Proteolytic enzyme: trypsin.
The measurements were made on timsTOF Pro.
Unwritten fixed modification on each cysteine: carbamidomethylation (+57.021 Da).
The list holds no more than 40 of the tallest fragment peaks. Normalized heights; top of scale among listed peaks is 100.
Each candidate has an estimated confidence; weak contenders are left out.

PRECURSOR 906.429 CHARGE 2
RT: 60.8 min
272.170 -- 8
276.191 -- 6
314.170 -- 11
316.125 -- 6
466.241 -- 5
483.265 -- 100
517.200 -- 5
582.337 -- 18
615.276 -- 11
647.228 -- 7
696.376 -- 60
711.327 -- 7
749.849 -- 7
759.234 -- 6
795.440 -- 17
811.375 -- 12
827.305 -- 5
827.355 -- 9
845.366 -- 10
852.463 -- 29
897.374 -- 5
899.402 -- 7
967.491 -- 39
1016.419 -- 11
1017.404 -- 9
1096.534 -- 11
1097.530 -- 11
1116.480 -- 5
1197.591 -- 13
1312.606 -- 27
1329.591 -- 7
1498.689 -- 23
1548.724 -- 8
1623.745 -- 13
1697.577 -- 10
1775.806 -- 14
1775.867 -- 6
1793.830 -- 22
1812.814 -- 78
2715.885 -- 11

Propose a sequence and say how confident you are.
1. AIEWDTEDGVNVPNPR [99%]

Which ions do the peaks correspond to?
{"272.170": "y2", "314.170": "b3", "316.125": "internal EW", "466.241": "y4-NH3", "483.265": "y4", "582.337": "y5", "615.276": "b5", "696.376": "y6", "749.849": "y13(2+)", "795.440": "y7", "827.355": "b7-H2O", "845.366": "b7", "852.463": "y8", "967.491": "y9", "1017.404": "b9", "1096.534": "y10", "1097.530": "y10+i", "1116.480": "b10", "1197.591": "y11", "1312.606": "y12", "1329.591": "b12", "1498.689": "y13"}

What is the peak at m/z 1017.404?
The signal at m/z 1017.404 is annotated b9: the first 9 residues (AIEWDTEDG), charge 1+.

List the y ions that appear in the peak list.
y2, y4, y5, y6, y7, y8, y9, y10, y11, y12 and y13.

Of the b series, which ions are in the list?
b3, b5, b7, b9, b10 and b12.